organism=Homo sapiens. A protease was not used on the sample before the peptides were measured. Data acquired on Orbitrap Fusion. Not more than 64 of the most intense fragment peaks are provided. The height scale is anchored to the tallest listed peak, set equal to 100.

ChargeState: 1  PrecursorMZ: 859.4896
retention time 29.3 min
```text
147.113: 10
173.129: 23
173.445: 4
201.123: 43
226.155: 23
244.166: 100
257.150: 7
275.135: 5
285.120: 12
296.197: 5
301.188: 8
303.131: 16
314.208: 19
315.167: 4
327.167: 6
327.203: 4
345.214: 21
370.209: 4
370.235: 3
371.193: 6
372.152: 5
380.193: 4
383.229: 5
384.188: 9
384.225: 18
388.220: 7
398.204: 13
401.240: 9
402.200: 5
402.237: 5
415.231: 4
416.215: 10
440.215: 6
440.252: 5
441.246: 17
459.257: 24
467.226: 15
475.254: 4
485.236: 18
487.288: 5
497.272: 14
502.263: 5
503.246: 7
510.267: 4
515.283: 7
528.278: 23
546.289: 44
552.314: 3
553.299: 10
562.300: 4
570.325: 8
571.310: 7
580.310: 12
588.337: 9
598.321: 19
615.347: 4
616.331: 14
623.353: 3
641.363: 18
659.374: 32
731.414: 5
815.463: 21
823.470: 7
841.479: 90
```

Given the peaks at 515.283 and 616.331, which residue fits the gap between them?
Subtraction gives 101.048, which matches the residue mass of threonine (T) (101.048).

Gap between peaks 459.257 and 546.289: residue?
gap=87.032; residue=serine (S); residue mass=87.032

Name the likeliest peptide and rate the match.
SILSGGTPK
Posterior probability: 0.99

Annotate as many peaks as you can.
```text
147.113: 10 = y1
173.129: 23 = a2
173.445: 4 = ?
201.123: 43 = b2
226.155: 23 = y2-18
244.166: 100 = y2
257.150: 7 = ?
275.135: 5 = ?
285.120: 12 = ?
296.197: 5 = ?
301.188: 8 = ?
303.131: 16 = internal SGGT
314.208: 19 = b3
315.167: 4 = internal LSGG
327.167: 6 = ?
327.203: 4 = y3-18
345.214: 21 = y3
370.209: 4 = ?
370.235: 3 = ?
371.193: 6 = ?
372.152: 5 = ?
380.193: 4 = ?
383.229: 5 = b4-18
384.188: 9 = ?
384.225: 18 = y4-18
388.220: 7 = ?
398.204: 13 = ?
401.240: 9 = b4
402.200: 5 = ?
402.237: 5 = y4
415.231: 4 = ?
416.215: 10 = ?
440.215: 6 = ?
440.252: 5 = b5-18
441.246: 17 = y5-18
459.257: 24 = y5
467.226: 15 = ?
475.254: 4 = ?
485.236: 18 = ?
487.288: 5 = a6
497.272: 14 = b6-18
502.263: 5 = ?
503.246: 7 = ?
510.267: 4 = ?
515.283: 7 = b6
528.278: 23 = y6-18
546.289: 44 = y6
552.314: 3 = ?
553.299: 10 = ?
562.300: 4 = ?
570.325: 8 = ?
571.310: 7 = ?
580.310: 12 = ?
588.337: 9 = a7
598.321: 19 = b7-18
615.347: 4 = ?
616.331: 14 = b7
623.353: 3 = ?
641.363: 18 = y7-18
659.374: 32 = y7
731.414: 5 = ?
815.463: 21 = ?
823.470: 7 = ?
841.479: 90 = p-18
```

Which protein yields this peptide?
M-phase inducer phosphatase 3 (CDC25C, P30307), residues 61 to 69.